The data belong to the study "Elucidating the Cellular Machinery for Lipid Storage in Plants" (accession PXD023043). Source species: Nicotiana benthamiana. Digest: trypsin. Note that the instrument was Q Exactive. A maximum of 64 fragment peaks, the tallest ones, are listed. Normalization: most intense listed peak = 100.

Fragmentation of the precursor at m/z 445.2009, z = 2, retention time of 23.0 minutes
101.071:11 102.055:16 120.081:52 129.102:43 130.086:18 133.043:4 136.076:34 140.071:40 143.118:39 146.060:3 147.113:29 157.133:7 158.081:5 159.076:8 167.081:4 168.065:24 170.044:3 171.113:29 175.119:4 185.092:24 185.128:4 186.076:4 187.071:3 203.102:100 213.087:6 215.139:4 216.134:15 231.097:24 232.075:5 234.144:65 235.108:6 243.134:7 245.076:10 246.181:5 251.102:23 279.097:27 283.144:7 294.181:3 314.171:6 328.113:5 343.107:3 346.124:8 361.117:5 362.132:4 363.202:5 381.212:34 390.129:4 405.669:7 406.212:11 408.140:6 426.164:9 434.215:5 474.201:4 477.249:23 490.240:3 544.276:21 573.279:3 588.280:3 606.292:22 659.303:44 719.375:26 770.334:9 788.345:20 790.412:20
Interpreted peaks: y(1) +K (147.113), y(2) +S (234.144), y(3) +F (381.212), y(4) +Y (544.276), y(5) +D (659.303), y(6) +E (788.345), b(2) +TE (231.097), b(3) +D (346.124), y(1)-H2O (129.102), y(1)-NH3 (130.086), y(2)-H2O (216.134), y(3)-H2O (363.202), y(6)-H2O (770.334), b(2)-H2O (213.087), b(3)-H2O (328.113), a(2) (203.102), int FS (235.108), int ED (245.076), int DY-CO (251.102), int DY (279.097), int EDY-H2O (390.129), int EDY (408.140), int DYF (426.164), imm(E) (102.055), imm(F) (120.081), imm(Y) (136.076)
Interpretation: TEDYFSK - high, 99%
Mods: none; Molecular formula: C40H56N8O15; Theoretical neutral mass: 888.3865 Da; Intensity explained: 62%; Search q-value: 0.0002; Residues the ladder does not order: none
Likely interfering peptide: VALEAC(cam)VK (2+), giving b(2) (171.113), y(2) (246.181), y(3) (406.212), y(4) (477.249), y(5) (606.292), y(6) (719.375), y(7) (790.412)